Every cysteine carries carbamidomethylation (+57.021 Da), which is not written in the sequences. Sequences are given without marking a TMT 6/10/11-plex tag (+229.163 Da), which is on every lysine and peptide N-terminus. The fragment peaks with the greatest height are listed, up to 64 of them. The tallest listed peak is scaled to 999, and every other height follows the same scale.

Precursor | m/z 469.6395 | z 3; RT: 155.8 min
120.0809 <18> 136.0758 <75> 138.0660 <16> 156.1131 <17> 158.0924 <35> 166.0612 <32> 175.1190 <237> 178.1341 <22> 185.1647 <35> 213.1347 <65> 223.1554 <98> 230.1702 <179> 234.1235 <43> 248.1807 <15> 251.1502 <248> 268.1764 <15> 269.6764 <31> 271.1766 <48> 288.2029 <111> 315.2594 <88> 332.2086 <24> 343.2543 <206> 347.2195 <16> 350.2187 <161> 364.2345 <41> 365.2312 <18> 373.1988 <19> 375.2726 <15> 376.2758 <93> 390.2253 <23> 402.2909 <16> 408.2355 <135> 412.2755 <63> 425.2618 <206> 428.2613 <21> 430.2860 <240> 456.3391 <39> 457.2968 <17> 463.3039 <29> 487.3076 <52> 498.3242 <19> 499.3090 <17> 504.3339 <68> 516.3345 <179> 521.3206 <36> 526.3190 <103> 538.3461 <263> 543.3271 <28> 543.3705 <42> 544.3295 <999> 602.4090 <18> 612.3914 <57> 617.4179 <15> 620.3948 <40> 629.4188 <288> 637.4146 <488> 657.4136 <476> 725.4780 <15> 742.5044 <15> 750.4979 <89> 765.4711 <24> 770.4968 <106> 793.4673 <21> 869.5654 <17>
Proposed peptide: ISNLIVLHLR [0.99]
Formula: C62[13C]4H116N17[15N]O15; Monoisotopic mass: 1405.8972 Da; Matched intensity: 84%; Bonds covered: 9 of 9; Protein match: DNA replication licensing factor MCM6 (MCM6, Q14566); Protein positions: 723-732; Protein's organism: Homo sapiens; Observed mass: 1405.897 Da; Order taken from the database: none
Assigned peaks: 544.3295 [b(3)]; 637.4146 [y(5)]; 657.4136 [b(4)]; 629.4188 [a(4)]; 538.3461 [y(4)]; 251.1502 [int. LH]; 430.2860 [b(2)]; 175.1190 [y(1)]; 425.2618 [y(3)]; 343.2543 [b(1)]; 516.3345 [a(3)]; 230.1702 [intact tag]; 350.2187 [int. VLH]; 408.2355 [y(3)-17]; 288.2029 [y(2)]; 770.4968 [b(5)]; 526.3190 [b(3)-18]; 223.1554 [int. LH-28]; 750.4979 [y(6)]; 315.2594 [a(1)]; 213.1347 [y(3)^2]; 412.2755 [b(2)-18]; 271.1766 [y(2)-17]; 364.2345 [int. LHL]; 521.3206 [y(4)-17]; 158.0924 [y(1)-17]; 269.6764 [y(4)^2]; 463.3039 [int. IVLH]; 869.5654 [b(6)]; 402.2909 [a(2)]; 742.5044 [a(5)]

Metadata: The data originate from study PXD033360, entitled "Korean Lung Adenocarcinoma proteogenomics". organism=Homo sapiens. Sample conditions: material: lung tissue; clinical group: never-smoker lung adenocarcinoma without EGFR or ALK alteration; extract: tryptic peptides, high-pH reversed-phase fraction, global proteome; fraction: 7. Proteolysis: trypsin. The instrument in this experiment was Q Exactive; ions were fragmented by HCD.